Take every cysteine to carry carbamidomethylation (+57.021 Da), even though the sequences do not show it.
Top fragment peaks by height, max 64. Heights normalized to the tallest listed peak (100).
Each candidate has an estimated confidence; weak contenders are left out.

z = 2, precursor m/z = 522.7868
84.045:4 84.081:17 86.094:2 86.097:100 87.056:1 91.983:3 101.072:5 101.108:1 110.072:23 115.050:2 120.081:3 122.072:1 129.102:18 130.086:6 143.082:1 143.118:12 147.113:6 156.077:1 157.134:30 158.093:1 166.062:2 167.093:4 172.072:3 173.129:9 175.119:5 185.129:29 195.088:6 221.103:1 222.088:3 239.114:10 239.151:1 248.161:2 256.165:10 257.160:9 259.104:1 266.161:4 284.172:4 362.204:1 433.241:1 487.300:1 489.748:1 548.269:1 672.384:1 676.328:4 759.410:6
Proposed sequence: LAAIQDANTK
Conf.: firm
Other contenders: -
PTMs: none
Calculated monoisotopic mass: 1043.5611 Da
Explained intensity: 66%
Backbone bonds with an ion: 8 of 9
Precursor neutral mass: 1043.559 Da
Residues the ladder does not order: L1-A2
Peaks accounted for:
147.11 → y1
248.16 → y2
362.20 → y3
433.24 → y4
548.27 → y5
676.33 → y6
185.13 → b2
256.17 → b3
129.10 → y1-H2O
130.09 → y1-NH3
157.13 → a2
143.08 → internal-AA
84.05 → imm(Q-NH3)
84.08 → imm(K-NH3)
86.10 → imm(L/I)
87.06 → imm(N)
101.07 → imm(Q)
101.11 → imm(K)

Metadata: Source species: Vibrio anguillarum. The proteins underwent trypsin digestion. Instrument used: Q Exactive. Fragmentation used: HCD.